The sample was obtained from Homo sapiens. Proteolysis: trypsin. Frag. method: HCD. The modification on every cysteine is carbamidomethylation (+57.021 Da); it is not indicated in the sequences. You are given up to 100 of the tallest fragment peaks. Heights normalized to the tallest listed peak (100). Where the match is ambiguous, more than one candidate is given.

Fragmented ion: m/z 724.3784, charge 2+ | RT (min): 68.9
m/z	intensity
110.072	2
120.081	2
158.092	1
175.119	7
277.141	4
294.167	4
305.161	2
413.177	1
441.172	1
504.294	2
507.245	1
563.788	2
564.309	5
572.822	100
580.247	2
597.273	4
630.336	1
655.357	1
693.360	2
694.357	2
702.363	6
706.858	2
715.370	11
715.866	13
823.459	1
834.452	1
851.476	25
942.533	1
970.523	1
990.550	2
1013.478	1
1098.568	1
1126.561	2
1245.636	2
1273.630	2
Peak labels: 175.12 y1 | 655.36 y5 | 851.48 y7 | 504.29 y8^2 | 572.82 y9^2 | 630.34 y10^2 | 441.17 b4 | 597.27 b5 | 1013.48 b9 | 507.25 b9^2 | 1126.56 b10 | 563.79 b10^2 | 1273.63 b11 | 158.09 y1-17 | 305.16 y2-17 | 834.45 y7-17 | 990.55 y8-17 | 564.31 y9-17^2 | 580.25 b5-17 | 413.18 a4 | 1098.57 a10 | 1245.64 a11 | 715.37 prec-18^2 | 715.87 prec-17^2 | 294.17 int HR | 110.07 imm(H) | 120.08 imm(F)
Candidate: TSDHRPVYGLFR
ID confidence: firm, 99%
Chemical formula: C65H98N20O18 | Theoretical neutral mass: 1446.7368 Da | Explained intensity: 91% | Cleavages seen: 8 of 11 | Protein: Phosphatidylinositol polyphosphate 5-phosphatase type IV (INPP5E, Q9NRR6) | Protein positions: 581-592